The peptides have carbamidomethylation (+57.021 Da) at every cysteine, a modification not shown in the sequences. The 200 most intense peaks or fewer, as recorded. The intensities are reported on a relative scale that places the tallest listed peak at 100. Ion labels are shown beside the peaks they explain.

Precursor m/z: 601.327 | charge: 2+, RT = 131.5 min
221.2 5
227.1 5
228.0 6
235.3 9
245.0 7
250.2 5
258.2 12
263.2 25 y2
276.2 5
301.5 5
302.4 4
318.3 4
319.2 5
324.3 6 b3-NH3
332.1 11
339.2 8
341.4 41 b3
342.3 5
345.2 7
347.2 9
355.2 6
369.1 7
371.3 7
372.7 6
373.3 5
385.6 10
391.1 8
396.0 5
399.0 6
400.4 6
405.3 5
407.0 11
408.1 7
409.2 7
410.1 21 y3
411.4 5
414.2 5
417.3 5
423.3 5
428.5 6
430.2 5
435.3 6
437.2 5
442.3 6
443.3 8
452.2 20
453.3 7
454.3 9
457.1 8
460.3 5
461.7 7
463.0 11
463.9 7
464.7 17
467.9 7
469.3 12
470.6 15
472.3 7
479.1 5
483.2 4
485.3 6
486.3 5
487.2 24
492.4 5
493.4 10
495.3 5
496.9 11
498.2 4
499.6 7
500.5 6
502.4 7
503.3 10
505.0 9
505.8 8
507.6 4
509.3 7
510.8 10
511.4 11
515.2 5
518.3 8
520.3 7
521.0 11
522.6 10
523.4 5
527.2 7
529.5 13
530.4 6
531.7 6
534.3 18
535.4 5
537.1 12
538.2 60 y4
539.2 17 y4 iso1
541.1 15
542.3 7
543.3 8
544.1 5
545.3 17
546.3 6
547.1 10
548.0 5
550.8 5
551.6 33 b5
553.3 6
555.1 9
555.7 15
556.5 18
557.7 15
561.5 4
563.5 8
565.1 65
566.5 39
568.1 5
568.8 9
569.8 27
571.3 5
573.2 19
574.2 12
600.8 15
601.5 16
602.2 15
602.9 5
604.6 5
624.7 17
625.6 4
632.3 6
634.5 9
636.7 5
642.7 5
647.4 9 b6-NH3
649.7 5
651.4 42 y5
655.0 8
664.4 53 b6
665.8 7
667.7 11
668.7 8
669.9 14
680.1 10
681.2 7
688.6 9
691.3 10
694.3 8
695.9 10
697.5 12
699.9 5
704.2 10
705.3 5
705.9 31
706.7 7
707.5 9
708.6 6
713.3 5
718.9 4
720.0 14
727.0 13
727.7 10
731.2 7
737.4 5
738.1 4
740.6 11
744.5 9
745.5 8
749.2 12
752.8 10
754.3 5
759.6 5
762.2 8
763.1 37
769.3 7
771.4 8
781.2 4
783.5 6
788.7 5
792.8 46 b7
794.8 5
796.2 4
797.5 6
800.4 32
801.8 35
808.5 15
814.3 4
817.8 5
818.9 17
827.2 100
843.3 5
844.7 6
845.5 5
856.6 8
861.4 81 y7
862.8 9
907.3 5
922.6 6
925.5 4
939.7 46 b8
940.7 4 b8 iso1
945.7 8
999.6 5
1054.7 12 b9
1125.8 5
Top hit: NLLPILQFDE, 99%
Modified residues: none
Chemical formula: C56H88N12O17

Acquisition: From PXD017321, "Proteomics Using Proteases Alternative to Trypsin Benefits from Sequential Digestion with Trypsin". The sample was taken from Schizosaccharomyces pombe OY26. Experimental condition: strain: oy26; material: whole cell lysate; extract: in-gel digest with GluC. Enzyme: Glu-C. The fragmentation method was CID, and the measurements were made on LTQ Orbitrap Elite. The fragment scans are low resolution (about ±0.5 m/z).